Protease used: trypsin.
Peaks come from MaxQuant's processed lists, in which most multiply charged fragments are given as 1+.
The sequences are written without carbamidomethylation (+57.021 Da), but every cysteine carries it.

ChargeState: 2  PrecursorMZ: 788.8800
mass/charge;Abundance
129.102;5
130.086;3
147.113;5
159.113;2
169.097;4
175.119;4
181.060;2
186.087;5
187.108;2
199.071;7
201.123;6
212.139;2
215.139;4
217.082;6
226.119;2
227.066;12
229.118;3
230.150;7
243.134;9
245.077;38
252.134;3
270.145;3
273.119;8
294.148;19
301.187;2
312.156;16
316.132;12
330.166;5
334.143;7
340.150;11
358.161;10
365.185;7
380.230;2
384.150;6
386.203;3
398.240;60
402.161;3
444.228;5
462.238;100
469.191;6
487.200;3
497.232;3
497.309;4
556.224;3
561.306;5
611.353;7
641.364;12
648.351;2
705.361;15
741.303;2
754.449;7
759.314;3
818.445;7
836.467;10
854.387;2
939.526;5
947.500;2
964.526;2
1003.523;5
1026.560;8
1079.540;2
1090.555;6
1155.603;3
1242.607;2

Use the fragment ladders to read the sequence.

The precursor m/z of 788.8800 at charge 2+ translates to a neutral mass of 1575.745 Da.

y-ion series, C-terminus onward, starting at 19.018 (water plus a proton):
y1 147.113: +128.095 = K
y2 294.148: +147.035 = M(+15.99)
y3 365.185: +71.037 = A
y4 462.238: +97.053 = P
y5 561.306: +99.068 = V
y7 705.361: +144.055 = possibly G + S (order not shown)
y8 818.445: +113.084 = L/I
y10 1003.523: +185.078 = possibly A + N, or G + Q (order not shown)
y11 1090.555: +87.032 = S
Beyond the last y ion, up to the whole peptide (MH+): 486.20 = unidentified residues

The b ladder begins at 1.007 (a proton) and is read from the N-terminus:
b2 245.077: +244.070 = possibly D + E, or M(+15.99) + P (order not shown)
b3 358.161: +113.084 = L/I
b4 487.200: +129.039 = E
b 759.314: +272.114 = unidentified residues

What the steps support is [244.070]LES[185.078]L[144.055]VPAM[+15.9949]K; they leave the rest open. Each L may be isoleucine.

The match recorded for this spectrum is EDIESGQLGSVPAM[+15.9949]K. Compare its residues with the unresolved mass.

244.070 = ED (calculated 244.070)
185.078 = GQ (calculated 185.080)
144.055 = GS (calculated 144.053)
The peptide's calculated mass is 1575.745 Da.

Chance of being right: 0.99
Identified fragments:
y1-H2O: 129.102
y1-NH3: 130.086
y1: 147.113
int. SV-CO: 159.113
int. PA: 169.097
int. GQ: 186.087
int. SV: 187.108
int. DI-CO: 201.123
int. IE-CO: 215.139
a2: 217.082
b2-H2O: 227.066
int. DI: 229.118
y2-CH4SO: 230.150
int. IE: 243.134
b2: 245.077
int. SGQ: 273.119
y2: 294.148
y3-CH4SO: 301.187
int. PAM[+15.9949]: 316.132
a3: 330.166
b3-H2O: 340.150
b3: 358.161
y3: 365.185
int. SGQL: 386.203
y4-CH4SO: 398.240
int. ESGQ: 402.161
y4-H2O: 444.228
y4: 462.238
b4-H2O: 469.191
b4: 487.200
y5-CH4SO: 497.309
b5-H2O: 556.224
y5: 561.306
y7-CH4SO: 641.364
y7: 705.361
b7-H2O: 741.303
y8-CH4SO: 754.449
b7: 759.314
y8: 818.445
b8-H2O: 854.387
y10-CH4SO: 939.526
y10: 1003.523
y11-CH4SO: 1026.560
y11: 1090.555
y12-CH4SO: 1155.603